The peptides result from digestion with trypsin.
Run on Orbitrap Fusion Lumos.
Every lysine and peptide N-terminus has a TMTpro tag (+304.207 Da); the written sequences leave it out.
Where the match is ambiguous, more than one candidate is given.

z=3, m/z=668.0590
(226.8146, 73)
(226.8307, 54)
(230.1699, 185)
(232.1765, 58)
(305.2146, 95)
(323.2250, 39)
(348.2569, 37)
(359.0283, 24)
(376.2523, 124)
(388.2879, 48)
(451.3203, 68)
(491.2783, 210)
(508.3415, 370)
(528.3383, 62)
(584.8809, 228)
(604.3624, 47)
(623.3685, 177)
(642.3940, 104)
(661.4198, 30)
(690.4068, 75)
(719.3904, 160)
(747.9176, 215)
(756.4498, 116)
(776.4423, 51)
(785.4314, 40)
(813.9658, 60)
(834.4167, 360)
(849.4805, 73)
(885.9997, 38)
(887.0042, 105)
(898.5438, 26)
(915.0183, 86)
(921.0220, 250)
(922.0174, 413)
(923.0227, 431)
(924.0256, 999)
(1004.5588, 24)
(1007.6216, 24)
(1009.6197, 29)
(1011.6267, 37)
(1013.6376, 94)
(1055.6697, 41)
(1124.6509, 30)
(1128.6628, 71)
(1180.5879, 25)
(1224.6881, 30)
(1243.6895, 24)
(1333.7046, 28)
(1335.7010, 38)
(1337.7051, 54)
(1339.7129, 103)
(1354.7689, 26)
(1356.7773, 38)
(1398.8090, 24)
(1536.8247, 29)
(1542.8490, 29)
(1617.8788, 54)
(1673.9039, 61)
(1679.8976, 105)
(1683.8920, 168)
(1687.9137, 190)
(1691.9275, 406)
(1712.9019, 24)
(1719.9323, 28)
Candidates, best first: {"ADLDDIKDGK": 0.99}
Modified residues: only the fixed ones | Calculated monoisotopic mass: 2001.1564 Da | Mass error: -0.6 ppm | Explained intensity: 36% | Bond coverage: 9 of 9 | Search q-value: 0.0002 | Order taken from the database: none
What each peak is:
(226.8146, 73) ?
(226.8307, 54) ?
(230.1699, 185) ?
(232.1765, 58) ?
(305.2146, 95) tag ion
(323.2250, 39) ?
(348.2569, 37) a1
(359.0283, 24) ?
(376.2523, 124) b1
(388.2879, 48) ?
(451.3203, 68) y1
(491.2783, 210) b2
(508.3415, 370) y2
(528.3383, 62) y4 2+
(584.8809, 228) y5 2+
(604.3624, 47) b3
(623.3685, 177) y3
(642.3940, 104) y6 2+
(661.4198, 30) internal DIK
(690.4068, 75) b7 2+
(719.3904, 160) b4
(747.9176, 215) b8 2+
(756.4498, 116) y8 2+
(776.4423, 51) internal DDIK
(785.4314, 40) ?
(813.9658, 60) y9 2+
(834.4167, 360) b5
(849.4805, 73) ?
(885.9997, 38) ?
(887.0042, 105) ?
(898.5438, 26) ?
(915.0183, 86) ?
(921.0220, 250) ?
(922.0174, 413) ?
(923.0227, 431) ?
(924.0256, 999) ?
(1004.5588, 24) ?
(1007.6216, 24) ?
(1009.6197, 29) ?
(1011.6267, 37) ?
(1013.6376, 94) ?
(1055.6697, 41) y4
(1124.6509, 30) ?
(1128.6628, 71) ?
(1180.5879, 25) ?
(1224.6881, 30) ?
(1243.6895, 24) ?
(1333.7046, 28) ?
(1335.7010, 38) ?
(1337.7051, 54) ?
(1339.7129, 103) ?
(1354.7689, 26) ?
(1356.7773, 38) ?
(1398.8090, 24) y7
(1536.8247, 29) ?
(1542.8490, 29) ?
(1617.8788, 54) ?
(1673.9039, 61) ?
(1679.8976, 105) ?
(1683.8920, 168) ?
(1687.9137, 190) ?
(1691.9275, 406) ?
(1712.9019, 24) ?
(1719.9323, 28) ?